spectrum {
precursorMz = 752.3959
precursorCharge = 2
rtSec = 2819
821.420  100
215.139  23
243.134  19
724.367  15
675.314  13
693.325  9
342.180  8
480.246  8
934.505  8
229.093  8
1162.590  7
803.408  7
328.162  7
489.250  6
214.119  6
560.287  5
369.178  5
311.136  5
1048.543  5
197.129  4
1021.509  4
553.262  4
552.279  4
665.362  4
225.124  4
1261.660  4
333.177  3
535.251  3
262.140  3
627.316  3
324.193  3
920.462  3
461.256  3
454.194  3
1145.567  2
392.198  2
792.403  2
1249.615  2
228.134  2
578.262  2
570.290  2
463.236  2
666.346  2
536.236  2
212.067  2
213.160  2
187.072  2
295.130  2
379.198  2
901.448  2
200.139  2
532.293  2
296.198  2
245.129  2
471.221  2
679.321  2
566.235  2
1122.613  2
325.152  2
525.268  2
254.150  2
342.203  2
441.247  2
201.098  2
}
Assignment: ELVNNLPPFFADK, 0.99
Mods: none | Calculated mass: 1502.7769 Da | Mass error: +0.2 ppm | Backbone bonds with an ion: 10 of 12 | Protein: Protochlorophyllide oxidoreductase (CT1483, Q8KCD9) | Location: 176-188 | Measured neutral mass: 1502.777 Da | Order not shown by the fragments: E1-L2, D12-K13
Identified fragments: 187.07 = internal AD | 200.14 = internal NL-CO | 201.10 = internal NN-CO | 213.16 = internal LV | 214.12 = internal VN | 215.14 = a2 | 225.12 = b2-H2O | 228.13 = internal NL | 229.09 = internal NN | 243.13 = b2 | 245.13 = internal PF | 262.14 = y2 | 324.19 = b3-H2O | 328.16 = internal VNN | 333.18 = y3 | 342.18 = internal NNL | 342.20 = b3 | 392.20 = internal PFF | 441.25 = internal LVNN | 463.24 = internal PFFA | 480.25 = y4 | 489.25 = internal PPFF | 552.28 = b5-H2O | 553.26 = b5-NH3 | 560.29 = internal PPFFA | 570.29 = b5 | 578.26 = internal PFFAD | 627.32 = y5 | 665.36 = b6-H2O | 666.35 = b6-NH3 | 675.31 = internal PPFFAD | 724.37 = y6 | 803.41 = y7-H2O | 821.42 = y7 | 934.51 = y8 | 1048.54 = y9 | 1145.57 = y10-NH3 | 1162.59 = y10 | 1261.66 = y11

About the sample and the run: Species of origin: Chlorobaculum tepidum TLS. Recorded for this sample: material: extracellular sulfur globules; time: 40 hours post incubation. Proteins were digested with trypsin. The data were collected using HCD fragmentation.